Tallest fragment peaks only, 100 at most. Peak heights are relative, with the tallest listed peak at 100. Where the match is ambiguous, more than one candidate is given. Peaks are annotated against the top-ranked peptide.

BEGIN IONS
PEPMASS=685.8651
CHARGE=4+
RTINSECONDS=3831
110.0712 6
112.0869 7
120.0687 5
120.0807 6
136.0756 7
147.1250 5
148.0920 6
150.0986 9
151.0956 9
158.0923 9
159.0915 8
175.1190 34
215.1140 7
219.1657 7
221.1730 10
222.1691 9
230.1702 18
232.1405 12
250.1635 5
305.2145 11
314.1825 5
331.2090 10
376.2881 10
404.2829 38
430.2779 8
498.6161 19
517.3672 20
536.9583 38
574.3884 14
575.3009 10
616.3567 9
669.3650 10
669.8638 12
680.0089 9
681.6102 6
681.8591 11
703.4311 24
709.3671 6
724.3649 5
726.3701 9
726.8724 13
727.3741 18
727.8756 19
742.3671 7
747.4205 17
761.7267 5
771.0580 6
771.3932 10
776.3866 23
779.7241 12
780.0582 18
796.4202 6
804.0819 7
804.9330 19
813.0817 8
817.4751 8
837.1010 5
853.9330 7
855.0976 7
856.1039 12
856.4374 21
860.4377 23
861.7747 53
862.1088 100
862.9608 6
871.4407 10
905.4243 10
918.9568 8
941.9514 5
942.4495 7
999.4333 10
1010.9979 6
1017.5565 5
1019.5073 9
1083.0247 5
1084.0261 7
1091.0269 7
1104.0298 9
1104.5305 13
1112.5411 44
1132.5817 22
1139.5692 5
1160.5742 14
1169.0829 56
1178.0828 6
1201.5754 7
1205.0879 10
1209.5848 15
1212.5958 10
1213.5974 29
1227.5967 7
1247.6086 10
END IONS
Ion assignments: y1 = 175.1190, y2 = 232.1405, y3 = 331.2090, y4 = 430.2779, y5 = 616.3567, y6 = 776.3866, y7 = 905.4243, y8²⁺ = 669.3650, y9²⁺ = 747.4205, y9³⁺ = 498.6161, y10²⁺ = 804.9330, y10³⁺ = 536.9583, y11³⁺ = 575.3009, y14²⁺ = 1019.5073, y14³⁺ = 680.0089, y15²⁺ = 1084.0261, y16²⁺ = 1112.5411, y17²⁺ = 1169.0829, y17³⁺ = 779.7241, b1 = 404.2829, b2 = 517.3672, b3 = 574.3884, b4 = 703.4311, b5 = 817.4751, b7 = 1017.5565, b8 = 1132.5817, b9 = 1247.6086, b14³⁺ = 771.0580, b15³⁺ = 804.0819, b16³⁺ = 837.1010, b17³⁺ = 856.1039, y1-NH3 = 158.0923, y2-NH3 = 215.1140, y3-NH3 = 314.1825, y10-NH3²⁺ = 796.4202, y11-NH3²⁺ = 853.9330, y14-NH3²⁺ = 1010.9979, y16-NH3²⁺ = 1104.0298, y17-NH3²⁺ = 1160.5742, a1 = 376.2881, precursor-NH3⁴⁺ = 681.6102, immonium R-NH3 = 112.0869, immonium W = 159.0915, cleaved tag = 305.2145, y8²⁺+i = 669.8638, precursor-NH3⁴⁺+i = 681.8591, b14³⁺+i = 771.3932, y17³⁺+i = 780.0582, b17³⁺+i = 856.4374, y16-NH3²⁺+i = 1104.5305
Putative IDs:
1. [TMTpro]-VIGENAEDDRK[TMTpro]EC[Carbamidomethyl]WVVGR, 99%
Elemental formula: C105[13C]14H192N30[15N]4O37S
Calculated monoisotopic mass: 2739.4259 Da
Mass error: +2.0 ppm
Explained intensity: 58%
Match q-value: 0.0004
Protein match: Valine--tRNA ligase, mitochondrial (Vars2, Q3U2A8)
Taxon: Mus musculus
Order taken from the database: A6-E7

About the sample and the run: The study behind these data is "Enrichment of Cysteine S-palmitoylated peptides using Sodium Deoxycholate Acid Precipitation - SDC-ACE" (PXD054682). The study's record names Acyrthosiphon pisum and Mus musculus. The sample: material: tissue membrane protein fraction (pooled TMT mix of six tissues); tmt channels: kidney, heart, brain, liver, brown adipose tissue, white adipose tissue (2 replicates each), tissue mixture; extract: SDC-ACE enriched de-palmitoylated peptides; method: TMTpro labelling, high pH RP fractionation, Orbitrap Exploris 480, HCD; fraction: high pH fraction 04. Peptides were generated by digestion with trypsin. The data were collected using HCD fragmentation.